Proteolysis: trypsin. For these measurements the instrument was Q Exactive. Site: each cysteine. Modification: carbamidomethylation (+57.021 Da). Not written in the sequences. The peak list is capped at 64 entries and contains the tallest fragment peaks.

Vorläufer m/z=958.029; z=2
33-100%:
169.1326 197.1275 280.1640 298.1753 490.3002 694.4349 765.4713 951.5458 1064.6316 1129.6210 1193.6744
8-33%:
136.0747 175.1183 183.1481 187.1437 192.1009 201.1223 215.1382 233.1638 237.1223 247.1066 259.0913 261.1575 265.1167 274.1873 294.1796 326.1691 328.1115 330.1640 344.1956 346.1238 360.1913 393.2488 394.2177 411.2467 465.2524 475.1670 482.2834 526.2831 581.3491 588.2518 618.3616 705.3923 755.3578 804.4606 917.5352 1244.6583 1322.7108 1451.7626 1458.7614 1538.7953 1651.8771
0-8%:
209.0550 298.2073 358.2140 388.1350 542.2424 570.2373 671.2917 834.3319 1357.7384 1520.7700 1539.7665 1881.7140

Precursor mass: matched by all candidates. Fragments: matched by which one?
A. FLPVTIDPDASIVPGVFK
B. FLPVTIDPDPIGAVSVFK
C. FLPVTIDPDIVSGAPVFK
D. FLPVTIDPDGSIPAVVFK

FLPVTIDPDIVSGAPVFK, choice C. Tally of matched b and y ions: 9 for A, 9 for B, 13 for C and 9 for D.

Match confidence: confident, 99%
Fragment annotation:
a2 233.1638
b2 261.1575
internal PVT-H2O 280.1640
y2 294.1796
internal PVT 298.1753
internal IDP 326.1691
internal DPD 328.1115
internal TID 330.1640
internal PVF 344.1956
b3 358.2140
y3 393.2488
y4 490.3002
internal PVTID 526.2831
y6 618.3616
y7 705.3923
y8 804.4606
y9 917.5352
y11 1129.6210
y12 1244.6583
y13 1357.7384
y14 1458.7614
Likely also present: YTLSEEEIWAIVAHVR (2+, m/z 958.49): y1 175.1183, b2 265.1167, y2 274.1873, y3 411.2467, y4 482.2834, y5 581.3491, y6 694.4349, y7 765.4713, y8 951.5458, y9 1064.6316, y10 1193.6744, y11 1322.7108, y12 1451.7626, y13 1538.7953, y14 1651.8771